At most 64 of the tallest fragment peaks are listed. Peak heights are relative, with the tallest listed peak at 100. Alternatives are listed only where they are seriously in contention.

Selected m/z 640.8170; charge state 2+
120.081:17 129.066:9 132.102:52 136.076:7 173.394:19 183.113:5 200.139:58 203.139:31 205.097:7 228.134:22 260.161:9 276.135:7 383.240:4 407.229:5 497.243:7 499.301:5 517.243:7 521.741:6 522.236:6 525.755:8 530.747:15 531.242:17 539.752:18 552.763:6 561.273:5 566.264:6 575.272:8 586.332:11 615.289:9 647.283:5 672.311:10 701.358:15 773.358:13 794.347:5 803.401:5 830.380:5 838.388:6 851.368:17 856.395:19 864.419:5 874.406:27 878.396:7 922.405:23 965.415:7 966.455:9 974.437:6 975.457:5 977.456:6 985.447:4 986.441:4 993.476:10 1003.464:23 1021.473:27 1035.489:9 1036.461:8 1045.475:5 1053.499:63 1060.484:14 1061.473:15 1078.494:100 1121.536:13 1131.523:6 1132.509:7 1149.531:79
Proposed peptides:
- NLSYHGTTFGAL, probability 0.99
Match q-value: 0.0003; Organism: Ferrimicrobium acidiphilum; Peptide ends: one end was not made by the enzyme
Annotation:
120.081  F immonium
129.066  internal GA
132.102  y1
136.076  Y immonium
200.139  a2
203.139  y2
205.097  internal FG
228.134  b2
260.161  y3
276.135  internal FGA
407.229  y4
530.747  b10-H2O++
531.242  b10-NH3++
539.752  b10++
566.264  b11-H2O++
575.272  b11++
615.289  b5
672.311  b6
773.358  b7
803.401  y8
856.395  b8-H2O
874.406  b8
993.476  a9
1003.464  b9-H2O
1021.473  b9
1035.489  y10-H2O
1053.499  y10
1060.484  b10-H2O
1061.473  b10-NH3
1078.494  b10
1121.536  a11
1131.523  b11-H2O
1132.509  b11-NH3
1149.531  b11

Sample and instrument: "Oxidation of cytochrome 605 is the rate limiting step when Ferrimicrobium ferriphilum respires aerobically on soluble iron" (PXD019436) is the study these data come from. Sample species: Ferrimicrobium acidiphilum DSM 19497. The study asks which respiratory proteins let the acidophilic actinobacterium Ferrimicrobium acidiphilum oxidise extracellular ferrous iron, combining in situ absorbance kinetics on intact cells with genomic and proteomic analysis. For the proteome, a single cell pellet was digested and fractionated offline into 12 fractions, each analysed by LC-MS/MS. The sample: run type: fraction series; strain: DSM 19497; material: cells; fraction: basic reverse phase fraction 10. For digestion, trypsin was used. Mass spectrometer: Orbitrap Fusion. Fragmentation method: HCD.